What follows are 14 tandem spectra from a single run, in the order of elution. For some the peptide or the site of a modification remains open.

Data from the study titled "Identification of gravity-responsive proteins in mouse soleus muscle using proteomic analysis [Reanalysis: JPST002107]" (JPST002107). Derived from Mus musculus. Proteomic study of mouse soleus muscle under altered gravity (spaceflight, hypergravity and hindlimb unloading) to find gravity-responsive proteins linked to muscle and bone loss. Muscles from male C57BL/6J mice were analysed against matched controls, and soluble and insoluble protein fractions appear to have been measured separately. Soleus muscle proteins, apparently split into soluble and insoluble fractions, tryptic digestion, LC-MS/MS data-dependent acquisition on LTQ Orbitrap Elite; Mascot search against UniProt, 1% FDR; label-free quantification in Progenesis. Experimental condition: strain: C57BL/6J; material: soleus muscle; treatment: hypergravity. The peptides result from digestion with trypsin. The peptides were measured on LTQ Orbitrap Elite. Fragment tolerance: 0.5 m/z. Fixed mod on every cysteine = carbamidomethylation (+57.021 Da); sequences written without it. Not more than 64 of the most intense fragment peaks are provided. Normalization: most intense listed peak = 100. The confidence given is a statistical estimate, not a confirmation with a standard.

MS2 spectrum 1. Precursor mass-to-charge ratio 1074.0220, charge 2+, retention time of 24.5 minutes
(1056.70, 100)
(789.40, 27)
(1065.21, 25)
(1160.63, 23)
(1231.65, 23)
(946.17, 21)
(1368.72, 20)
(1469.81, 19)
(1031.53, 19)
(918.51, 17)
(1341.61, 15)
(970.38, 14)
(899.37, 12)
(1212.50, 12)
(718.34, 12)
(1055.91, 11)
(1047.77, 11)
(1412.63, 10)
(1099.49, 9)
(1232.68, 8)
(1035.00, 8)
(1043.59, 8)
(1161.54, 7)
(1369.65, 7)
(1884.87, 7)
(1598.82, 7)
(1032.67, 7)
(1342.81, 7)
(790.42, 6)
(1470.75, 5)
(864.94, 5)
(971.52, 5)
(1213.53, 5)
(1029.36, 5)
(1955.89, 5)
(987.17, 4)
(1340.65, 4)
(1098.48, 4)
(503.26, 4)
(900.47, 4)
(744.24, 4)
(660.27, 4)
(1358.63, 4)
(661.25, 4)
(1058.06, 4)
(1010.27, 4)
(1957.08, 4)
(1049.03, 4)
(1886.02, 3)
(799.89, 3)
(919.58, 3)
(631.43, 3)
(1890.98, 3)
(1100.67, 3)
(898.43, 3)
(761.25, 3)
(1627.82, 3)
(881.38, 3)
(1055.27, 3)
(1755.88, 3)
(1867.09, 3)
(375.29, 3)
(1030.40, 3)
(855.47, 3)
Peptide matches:
  QKYEETHAELEASQKEAR (99%)
Ion assignments: 375.29 = y(3), 503.26 = y(4), 631.43 = y(5), 718.34 = y(6), 789.40 = y(7), 918.51 = y(8), 1031.53 = y(9), 1160.63 = y(10), 1231.65 = y(11), 1368.72 = y(12), 1469.81 = y(13), 1598.82 = y(14), 799.89 = y(14)++, 1890.98 = y(16), 946.17 = y(16)++, 1010.27 = y(17)++, 1358.63 = b(11), 855.47 = y(15)-H2O++, 660.27 = b(5)-H2O, 761.25 = b(6)-H2O, 898.43 = b(7)-H2O, 899.37 = b(7)-NH3, 970.38 = b(8)-NH3, 1098.48 = b(9)-H2O, 1099.49 = b(9)-NH3, 1212.50 = b(10)-NH3, 1340.65 = b(11)-H2O, 1341.61 = b(11)-NH3, 1412.63 = b(12)-NH3, 1627.82 = b(14)-NH3, 1755.88 = b(15)-NH3, 1884.87 = b(16)-NH3, 1955.89 = b(17)-NH3, 1065.21 = p-H2O++, 790.42 = y(7) 13C, 919.58 = y(8) 13C, 971.52 = b(8)-NH3 13C, 1032.67 = y(9) 13C, 1100.67 = b(9)-NH3 13C, 1161.54 = y(10) 13C, 1213.53 = b(10)-NH3 13C, 1232.68 = y(11) 13C, 1342.81 = b(11)-NH3 13C, 1369.65 = y(12) 13C, 1470.75 = y(13) 13C, 1886.02 = b(16)-NH3 13C, 1957.08 = b(17)-NH3 13C

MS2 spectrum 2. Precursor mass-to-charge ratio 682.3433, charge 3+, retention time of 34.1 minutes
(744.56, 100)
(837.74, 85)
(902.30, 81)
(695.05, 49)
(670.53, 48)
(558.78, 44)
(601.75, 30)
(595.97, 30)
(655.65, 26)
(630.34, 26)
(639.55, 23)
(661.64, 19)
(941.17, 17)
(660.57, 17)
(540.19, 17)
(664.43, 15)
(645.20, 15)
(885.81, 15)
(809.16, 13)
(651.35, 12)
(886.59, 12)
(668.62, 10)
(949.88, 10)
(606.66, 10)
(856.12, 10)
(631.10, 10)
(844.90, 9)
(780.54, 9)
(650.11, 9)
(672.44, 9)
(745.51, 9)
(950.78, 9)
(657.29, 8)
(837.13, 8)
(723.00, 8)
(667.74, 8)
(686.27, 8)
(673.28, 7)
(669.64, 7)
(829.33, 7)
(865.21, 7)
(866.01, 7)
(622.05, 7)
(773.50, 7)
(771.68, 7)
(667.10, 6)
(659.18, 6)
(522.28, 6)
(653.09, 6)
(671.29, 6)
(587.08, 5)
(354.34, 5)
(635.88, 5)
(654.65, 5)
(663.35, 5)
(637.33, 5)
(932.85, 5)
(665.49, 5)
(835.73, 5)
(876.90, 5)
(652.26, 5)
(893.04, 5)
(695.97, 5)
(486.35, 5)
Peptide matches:
  ELEGEVESEQKRNAEAVK (99%)
Ion assignments: 522.28 = y(9)++, 587.08 = y(10)++, 695.05 = y(12)++, 744.56 = y(13)++, 809.16 = y(14)++, 837.74 = y(15)++, 558.78 = y(15)+++, 902.30 = y(16)++, 601.75 = y(16)+++, 639.55 = y(17)+++, 657.29 = b(6), 540.19 = b(5)-H2O, 856.12 = b(15)-H2O++, 941.17 = b(17)-H2O++

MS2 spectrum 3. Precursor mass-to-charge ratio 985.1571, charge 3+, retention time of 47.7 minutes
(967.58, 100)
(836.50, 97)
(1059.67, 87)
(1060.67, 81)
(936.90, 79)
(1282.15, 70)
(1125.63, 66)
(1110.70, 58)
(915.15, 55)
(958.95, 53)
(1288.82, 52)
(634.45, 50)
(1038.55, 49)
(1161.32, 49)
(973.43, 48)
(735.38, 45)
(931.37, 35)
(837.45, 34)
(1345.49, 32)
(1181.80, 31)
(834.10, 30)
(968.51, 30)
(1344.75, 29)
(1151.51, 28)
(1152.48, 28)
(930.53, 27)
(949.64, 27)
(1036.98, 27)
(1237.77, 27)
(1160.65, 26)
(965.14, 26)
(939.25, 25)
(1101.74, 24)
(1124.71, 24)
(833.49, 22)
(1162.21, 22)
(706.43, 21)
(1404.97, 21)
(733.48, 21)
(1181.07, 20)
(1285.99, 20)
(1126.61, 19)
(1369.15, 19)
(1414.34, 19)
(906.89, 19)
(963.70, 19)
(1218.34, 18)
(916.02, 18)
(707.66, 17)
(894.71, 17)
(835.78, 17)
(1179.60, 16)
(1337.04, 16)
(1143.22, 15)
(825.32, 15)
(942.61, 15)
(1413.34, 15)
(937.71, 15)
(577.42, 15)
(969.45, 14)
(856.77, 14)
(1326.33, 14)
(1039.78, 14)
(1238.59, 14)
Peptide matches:
  KHTLIIEGATKADSAEYSAMTTGGQSSAK (99%)
Ion assignments: 577.42 = y(6), 634.45 = y(7), 735.38 = y(8), 836.50 = y(9), 967.58 = y(10), 1038.55 = y(11), 1125.63 = y(12), 1288.82 = y(13), 1124.71 = y(23)++, 1181.07 = y(24)++, 1237.77 = y(25)++, 1344.75 = y(27)++, 1413.34 = y(28)++, 963.70 = b(9), 733.48 = b(14)++, 833.49 = b(16)++, 915.15 = b(17)++, 958.95 = b(18)++, 1059.67 = b(20)++, 1160.65 = b(22)++, 837.45 = y(9) 13C, 968.51 = y(10) 13C, 1126.61 = y(12) 13C

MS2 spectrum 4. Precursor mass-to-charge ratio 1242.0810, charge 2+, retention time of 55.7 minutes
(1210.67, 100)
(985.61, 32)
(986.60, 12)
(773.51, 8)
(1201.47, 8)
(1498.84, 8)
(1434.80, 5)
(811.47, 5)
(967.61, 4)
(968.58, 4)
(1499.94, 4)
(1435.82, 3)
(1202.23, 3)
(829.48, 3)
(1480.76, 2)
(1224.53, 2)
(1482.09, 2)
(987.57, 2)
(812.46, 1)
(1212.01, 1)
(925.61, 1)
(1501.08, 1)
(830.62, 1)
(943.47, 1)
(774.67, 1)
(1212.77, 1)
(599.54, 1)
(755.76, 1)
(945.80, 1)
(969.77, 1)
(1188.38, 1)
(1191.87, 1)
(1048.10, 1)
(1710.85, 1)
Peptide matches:
  ILAQM[Oxidation]TGTEYMQDPDEEALRR (40%)
  ILAQMTGTEYM[Oxidation]QDPDEEALRR (20%)
The site of the modification is ambiguous.
Ion assignments (best match): 773.51 = y(6), 985.61 = y(8), 1498.84 = b(13), 1710.85 = b(15), 967.61 = y(8)-H2O, 1210.67 = y(10)-H2O, 1480.76 = b(13)-H2O, 774.67 = y(6) 13C, 986.60 = y(8) 13C, 1499.94 = b(13) 13C

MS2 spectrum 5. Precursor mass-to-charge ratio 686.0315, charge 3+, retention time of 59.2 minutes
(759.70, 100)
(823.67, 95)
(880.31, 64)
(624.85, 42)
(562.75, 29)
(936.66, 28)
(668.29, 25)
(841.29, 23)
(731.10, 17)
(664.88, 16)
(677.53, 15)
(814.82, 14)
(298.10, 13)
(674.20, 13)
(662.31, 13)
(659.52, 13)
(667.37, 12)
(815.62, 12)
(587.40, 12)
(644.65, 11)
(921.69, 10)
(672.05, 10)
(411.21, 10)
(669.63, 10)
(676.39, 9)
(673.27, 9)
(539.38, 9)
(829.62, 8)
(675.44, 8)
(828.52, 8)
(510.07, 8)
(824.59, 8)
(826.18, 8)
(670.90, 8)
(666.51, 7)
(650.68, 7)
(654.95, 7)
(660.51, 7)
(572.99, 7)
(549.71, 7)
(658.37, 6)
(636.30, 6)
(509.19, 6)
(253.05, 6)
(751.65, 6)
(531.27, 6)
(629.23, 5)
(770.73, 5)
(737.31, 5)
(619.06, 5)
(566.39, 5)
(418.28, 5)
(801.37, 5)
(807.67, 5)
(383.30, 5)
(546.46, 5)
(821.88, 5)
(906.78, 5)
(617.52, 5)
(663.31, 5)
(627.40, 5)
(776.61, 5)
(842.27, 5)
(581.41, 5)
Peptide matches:
  ALLLQGSNEIELRGEGNSR (99%)
Ion assignments: 509.19 = y(9)++, 731.10 = y(13)++, 759.70 = y(14)++, 823.67 = y(15)++, 880.31 = y(16)++, 936.66 = y(17)++, 624.85 = y(17)+++, 298.10 = b(3), 411.21 = b(4), 539.38 = b(5), 841.29 = b(16)++

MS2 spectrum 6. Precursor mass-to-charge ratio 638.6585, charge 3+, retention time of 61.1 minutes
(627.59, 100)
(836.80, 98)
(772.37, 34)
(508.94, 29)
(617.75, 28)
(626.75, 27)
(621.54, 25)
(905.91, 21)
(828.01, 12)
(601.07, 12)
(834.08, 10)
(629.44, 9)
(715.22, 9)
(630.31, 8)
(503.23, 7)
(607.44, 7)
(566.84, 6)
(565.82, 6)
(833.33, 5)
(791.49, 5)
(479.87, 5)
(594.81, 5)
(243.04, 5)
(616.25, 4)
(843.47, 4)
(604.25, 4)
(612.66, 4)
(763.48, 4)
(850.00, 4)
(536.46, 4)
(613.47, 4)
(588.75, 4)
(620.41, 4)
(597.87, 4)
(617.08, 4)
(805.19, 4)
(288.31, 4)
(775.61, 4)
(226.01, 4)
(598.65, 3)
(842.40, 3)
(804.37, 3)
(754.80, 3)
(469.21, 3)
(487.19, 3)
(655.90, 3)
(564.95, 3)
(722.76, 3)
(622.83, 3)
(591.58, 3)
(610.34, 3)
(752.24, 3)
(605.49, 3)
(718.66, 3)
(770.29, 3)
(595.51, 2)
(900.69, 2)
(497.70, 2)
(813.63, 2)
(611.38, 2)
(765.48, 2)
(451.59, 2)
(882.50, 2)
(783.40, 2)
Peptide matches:
  NQENFSSILYKENLSK (90%)
Ion assignments: 715.22 = y(12)++, 772.37 = y(13)++, 836.80 = y(14)++, 601.07 = y(15)+++, 243.04 = b(2)

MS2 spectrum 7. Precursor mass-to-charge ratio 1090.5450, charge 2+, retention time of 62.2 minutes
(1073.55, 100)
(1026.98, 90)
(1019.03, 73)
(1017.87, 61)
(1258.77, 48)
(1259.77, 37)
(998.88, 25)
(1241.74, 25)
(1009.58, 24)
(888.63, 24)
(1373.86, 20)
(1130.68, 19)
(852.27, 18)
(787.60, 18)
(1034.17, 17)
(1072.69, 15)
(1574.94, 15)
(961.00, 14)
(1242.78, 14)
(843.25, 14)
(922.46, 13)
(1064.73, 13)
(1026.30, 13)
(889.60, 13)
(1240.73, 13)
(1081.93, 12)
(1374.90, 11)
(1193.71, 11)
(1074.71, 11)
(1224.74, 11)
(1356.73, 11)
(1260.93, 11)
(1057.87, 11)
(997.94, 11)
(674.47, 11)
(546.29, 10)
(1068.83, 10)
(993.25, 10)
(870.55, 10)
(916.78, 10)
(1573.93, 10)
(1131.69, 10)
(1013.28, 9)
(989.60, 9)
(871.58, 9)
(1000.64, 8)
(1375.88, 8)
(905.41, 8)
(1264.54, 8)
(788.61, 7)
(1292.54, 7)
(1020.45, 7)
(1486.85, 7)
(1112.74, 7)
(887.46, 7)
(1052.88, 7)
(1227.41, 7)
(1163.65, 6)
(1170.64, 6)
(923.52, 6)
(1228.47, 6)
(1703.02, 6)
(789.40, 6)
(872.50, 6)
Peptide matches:
  NAYEESLDQLETLKRENK (99%)
Ion assignments: 546.29 = y(4), 674.47 = y(5), 787.60 = y(6), 888.63 = y(7), 1130.68 = y(9), 1258.77 = y(10), 1373.86 = y(11), 1486.85 = y(12), 1573.93 = y(13), 1703.02 = y(14), 852.27 = y(14)++, 916.78 = y(15)++, 922.46 = b(8), 1163.65 = b(10), 1292.54 = b(11), 870.55 = y(7)-H2O, 1000.64 = y(8)-NH3, 1112.74 = y(9)-H2O, 1241.74 = y(10)-NH3, 905.41 = b(8)-NH3, 1017.87 = b(17)++ or y(8), 1081.93 = p-H2O++, 788.61 = y(6) 13C, 889.60 = y(7) 13C, 923.52 = b(8) 13C, 1131.69 = y(9) 13C, 1242.78 = y(10)-NH3 13C, 1259.77 = y(10) 13C, 1374.90 = y(11) 13C

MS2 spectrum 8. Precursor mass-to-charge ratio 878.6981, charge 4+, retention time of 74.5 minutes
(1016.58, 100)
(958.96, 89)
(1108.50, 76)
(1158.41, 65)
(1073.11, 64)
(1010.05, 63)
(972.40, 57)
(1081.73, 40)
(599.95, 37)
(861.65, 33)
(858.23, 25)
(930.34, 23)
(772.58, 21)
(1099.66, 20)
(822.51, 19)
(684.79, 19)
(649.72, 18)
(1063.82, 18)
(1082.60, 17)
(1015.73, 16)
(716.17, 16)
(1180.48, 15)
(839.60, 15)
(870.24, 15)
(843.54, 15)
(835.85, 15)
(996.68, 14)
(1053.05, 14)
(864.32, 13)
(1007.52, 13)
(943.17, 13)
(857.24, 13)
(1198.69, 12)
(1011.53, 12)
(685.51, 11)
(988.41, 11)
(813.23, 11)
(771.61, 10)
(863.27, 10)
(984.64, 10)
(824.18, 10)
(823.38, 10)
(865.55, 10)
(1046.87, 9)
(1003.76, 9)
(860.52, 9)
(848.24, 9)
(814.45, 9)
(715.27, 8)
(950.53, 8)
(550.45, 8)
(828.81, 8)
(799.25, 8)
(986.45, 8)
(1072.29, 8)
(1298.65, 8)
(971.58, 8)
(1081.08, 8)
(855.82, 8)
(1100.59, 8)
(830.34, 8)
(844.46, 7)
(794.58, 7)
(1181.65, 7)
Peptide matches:
  AAQSQLSQGDLVVAIDGVNTDTM[Oxidation]THLEAQNKIK (99%)
Ion assignments: 830.34 = y(7), 930.34 = y(16)++, 958.96 = y(17)++, 1108.50 = y(20)++, 986.45 = b(10), 1198.69 = b(12), 599.95 = b(12)++, 984.64 = b(20)++, 799.25 = b(16)++ or y(22)-H2O+++

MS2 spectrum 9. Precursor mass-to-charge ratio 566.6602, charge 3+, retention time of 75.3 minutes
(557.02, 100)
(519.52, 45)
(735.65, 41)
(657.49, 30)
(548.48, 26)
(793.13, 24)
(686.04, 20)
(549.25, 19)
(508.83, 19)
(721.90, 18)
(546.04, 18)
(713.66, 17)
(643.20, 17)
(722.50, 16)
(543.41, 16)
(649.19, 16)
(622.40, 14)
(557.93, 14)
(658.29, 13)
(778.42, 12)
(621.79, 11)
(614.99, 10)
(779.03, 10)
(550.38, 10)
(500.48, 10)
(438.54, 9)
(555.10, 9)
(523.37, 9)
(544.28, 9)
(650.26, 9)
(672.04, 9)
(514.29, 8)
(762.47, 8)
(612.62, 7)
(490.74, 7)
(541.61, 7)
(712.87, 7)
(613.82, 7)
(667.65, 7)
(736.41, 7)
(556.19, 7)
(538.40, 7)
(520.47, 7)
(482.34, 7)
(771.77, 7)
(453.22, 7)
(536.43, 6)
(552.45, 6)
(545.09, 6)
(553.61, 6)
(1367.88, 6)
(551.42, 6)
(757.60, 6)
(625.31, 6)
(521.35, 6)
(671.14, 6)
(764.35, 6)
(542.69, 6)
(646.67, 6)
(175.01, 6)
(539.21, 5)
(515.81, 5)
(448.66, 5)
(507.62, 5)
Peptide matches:
  AALEALLGRLETERR (99%)
Ion assignments: 175.01 = y(1), 621.79 = y(10)++, 657.49 = y(11)++, 721.90 = y(12)++, 778.42 = y(13)++, 519.52 = y(13)+++, 1367.88 = b(13), 762.47 = b(14)++, 712.87 = y(12)-H2O++, 508.83 = y(8)++ or b(14)+++, 543.41 = y(4)-H2O or y(14)+++

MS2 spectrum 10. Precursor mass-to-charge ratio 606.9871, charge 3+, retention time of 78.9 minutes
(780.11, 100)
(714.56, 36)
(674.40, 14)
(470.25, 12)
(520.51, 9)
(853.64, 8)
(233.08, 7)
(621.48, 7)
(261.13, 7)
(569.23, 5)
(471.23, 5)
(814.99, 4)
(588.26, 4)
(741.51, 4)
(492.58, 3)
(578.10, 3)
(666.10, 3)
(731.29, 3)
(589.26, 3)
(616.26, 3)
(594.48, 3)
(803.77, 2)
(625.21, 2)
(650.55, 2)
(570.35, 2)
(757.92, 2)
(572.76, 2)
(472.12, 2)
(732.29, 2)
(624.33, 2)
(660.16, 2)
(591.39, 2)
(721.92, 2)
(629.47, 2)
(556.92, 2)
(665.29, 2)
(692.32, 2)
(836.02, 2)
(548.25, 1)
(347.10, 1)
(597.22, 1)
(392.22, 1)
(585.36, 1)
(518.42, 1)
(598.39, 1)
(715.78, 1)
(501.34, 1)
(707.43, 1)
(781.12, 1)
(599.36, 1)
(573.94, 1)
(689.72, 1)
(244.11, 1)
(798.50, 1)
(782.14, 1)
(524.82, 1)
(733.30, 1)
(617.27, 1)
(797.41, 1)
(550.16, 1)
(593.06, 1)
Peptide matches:
  LFMWEEPEVQAALKK (99%)
Ion assignments: 492.58 = y(9)++, 621.48 = y(11)++, 714.56 = y(12)++, 780.11 = y(13)++, 520.51 = y(13)+++, 853.64 = y(14)++, 261.13 = b(2), 578.10 = b(4), 233.08 = a(2)

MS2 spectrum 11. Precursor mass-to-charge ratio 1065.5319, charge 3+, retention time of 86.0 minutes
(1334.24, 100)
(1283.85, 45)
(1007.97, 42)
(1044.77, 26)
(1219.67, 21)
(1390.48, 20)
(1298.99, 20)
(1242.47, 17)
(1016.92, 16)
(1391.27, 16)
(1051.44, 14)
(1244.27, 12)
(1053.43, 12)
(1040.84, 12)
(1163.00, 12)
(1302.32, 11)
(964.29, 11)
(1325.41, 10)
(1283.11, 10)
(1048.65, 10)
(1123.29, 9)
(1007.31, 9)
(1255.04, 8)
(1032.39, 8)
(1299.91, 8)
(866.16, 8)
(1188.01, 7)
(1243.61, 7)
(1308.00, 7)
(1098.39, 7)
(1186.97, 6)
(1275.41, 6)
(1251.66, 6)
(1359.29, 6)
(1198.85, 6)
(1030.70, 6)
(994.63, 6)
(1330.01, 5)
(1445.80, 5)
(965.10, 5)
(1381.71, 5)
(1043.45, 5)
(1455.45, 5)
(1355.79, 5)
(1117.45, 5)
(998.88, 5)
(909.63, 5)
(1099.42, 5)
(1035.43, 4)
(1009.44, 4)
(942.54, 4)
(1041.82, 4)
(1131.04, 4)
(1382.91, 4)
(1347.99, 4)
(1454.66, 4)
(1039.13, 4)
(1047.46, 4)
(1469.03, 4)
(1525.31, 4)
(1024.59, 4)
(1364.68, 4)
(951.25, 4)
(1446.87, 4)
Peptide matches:
  SSIQITGALEDQM[Oxidation]NQLKQYEHNIINYK (90%)
Ion assignments: 1040.84 = y(16)++, 1163.00 = y(18)++, 1255.04 = y(20)++, 1283.11 = y(21)++, 1007.97 = y(25)+++, 1016.92 = b(26)+++, 1390.48 = y(23)++ or b(13)

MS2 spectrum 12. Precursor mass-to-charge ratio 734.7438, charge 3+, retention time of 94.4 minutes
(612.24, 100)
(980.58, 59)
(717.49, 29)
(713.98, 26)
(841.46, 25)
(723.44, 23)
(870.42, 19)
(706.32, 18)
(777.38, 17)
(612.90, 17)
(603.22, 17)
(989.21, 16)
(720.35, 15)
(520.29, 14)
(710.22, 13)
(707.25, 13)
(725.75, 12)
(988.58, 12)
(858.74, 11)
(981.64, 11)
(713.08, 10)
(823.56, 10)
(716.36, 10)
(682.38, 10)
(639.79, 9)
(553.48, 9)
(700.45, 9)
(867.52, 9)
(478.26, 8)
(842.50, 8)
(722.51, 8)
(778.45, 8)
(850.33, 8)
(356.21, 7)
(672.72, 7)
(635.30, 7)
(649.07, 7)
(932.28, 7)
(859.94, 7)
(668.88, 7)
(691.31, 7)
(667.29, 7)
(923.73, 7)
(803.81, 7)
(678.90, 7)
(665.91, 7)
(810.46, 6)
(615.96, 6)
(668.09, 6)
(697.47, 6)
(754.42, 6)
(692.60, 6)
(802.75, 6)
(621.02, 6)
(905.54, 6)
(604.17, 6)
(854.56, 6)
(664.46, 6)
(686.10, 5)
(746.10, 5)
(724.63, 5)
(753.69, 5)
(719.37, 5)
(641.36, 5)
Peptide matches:
  ILINKDIGLPNGLTFDPFSK (90%)
Ion assignments: 478.26 = y(4), 841.46 = y(7), 612.24 = y(11)++, 988.58 = y(18)++, 697.47 = b(6), 810.46 = b(7), 867.52 = b(8), 980.58 = b(9), 842.50 = y(7) 13C, 981.64 = b(9) 13C

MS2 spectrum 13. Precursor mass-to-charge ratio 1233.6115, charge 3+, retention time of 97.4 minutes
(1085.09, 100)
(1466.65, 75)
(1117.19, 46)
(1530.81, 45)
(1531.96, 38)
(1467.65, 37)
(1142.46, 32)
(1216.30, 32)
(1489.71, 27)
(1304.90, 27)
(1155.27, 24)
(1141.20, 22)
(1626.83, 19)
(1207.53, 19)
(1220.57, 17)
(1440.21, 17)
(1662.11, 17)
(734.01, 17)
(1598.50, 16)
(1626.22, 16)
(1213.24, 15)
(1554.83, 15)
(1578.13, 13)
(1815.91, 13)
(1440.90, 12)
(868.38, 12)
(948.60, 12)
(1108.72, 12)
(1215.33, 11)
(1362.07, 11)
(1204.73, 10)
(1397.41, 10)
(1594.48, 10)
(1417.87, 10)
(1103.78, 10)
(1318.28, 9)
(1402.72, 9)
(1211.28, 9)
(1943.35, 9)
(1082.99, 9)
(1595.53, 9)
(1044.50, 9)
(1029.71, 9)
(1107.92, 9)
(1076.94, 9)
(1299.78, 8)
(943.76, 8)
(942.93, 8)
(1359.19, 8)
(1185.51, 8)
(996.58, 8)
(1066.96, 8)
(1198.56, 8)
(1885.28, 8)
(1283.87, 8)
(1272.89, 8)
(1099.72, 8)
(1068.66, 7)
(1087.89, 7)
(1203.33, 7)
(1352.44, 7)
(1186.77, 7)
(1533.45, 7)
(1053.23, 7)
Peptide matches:
  FTQAGSEVSALLGRIPSAVGYQPTLATDM[Oxidation]GTMQER (45%)
  FTQAGSEVSALLGRIPSAVGYQPTLATDMGTM[Oxidation]QER (45%)
The site of the modification is ambiguous.
Ion assignments (best match): 868.38 = y(7), 1155.27 = y(10), 1466.65 = y(13), 734.01 = y(13)++, 1594.48 = y(14), 1085.09 = y(20)++, 1304.90 = y(24)++, 1440.21 = y(27)++, 1626.22 = y(31)++, 1662.11 = y(32)++, 1204.73 = b(12), 1417.87 = b(14), 1530.81 = b(15), 1885.28 = b(19), 942.93 = b(19)++, 1053.23 = b(21)++, 1117.19 = b(22)++, 1216.30 = b(24)++, 1272.89 = b(25)++, 1359.19 = b(27)++, 948.60 = y(17)-H2O++, 1186.77 = b(12)-H2O, 1489.71 = y(28)++ or b(29)++, 1467.65 = y(13) 13C, 1531.96 = b(15) 13C, 1595.53 = y(14) 13C

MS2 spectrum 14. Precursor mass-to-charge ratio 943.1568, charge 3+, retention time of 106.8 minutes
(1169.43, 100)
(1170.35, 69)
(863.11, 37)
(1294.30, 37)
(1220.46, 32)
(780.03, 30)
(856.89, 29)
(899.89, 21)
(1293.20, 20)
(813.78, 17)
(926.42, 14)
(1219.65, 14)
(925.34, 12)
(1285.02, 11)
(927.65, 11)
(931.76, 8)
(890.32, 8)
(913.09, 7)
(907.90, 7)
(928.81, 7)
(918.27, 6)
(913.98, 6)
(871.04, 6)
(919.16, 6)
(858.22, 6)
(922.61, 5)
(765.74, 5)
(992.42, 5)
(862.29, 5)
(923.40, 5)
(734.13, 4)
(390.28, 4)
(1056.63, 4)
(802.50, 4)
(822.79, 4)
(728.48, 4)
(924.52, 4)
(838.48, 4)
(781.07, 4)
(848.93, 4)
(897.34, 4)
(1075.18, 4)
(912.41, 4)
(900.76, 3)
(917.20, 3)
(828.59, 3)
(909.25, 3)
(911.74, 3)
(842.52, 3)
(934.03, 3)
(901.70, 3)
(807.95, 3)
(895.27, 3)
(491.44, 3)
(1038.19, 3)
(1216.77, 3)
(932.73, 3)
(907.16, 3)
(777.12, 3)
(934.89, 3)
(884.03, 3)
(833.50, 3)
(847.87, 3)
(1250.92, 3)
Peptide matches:
  IEFTPEQIEEFKEAFLLFDRTPK (90%)
Ion assignments: 871.04 = y(14)++, 1169.43 = y(19)++, 780.03 = y(19)+++, 1219.65 = y(20)++, 813.78 = y(20)+++, 390.28 = b(3), 491.44 = b(4), 1216.77 = b(10), 926.42 = y(15)-H2O++, 899.89 = y(22)-H2O+++ or y(22)-NH3+++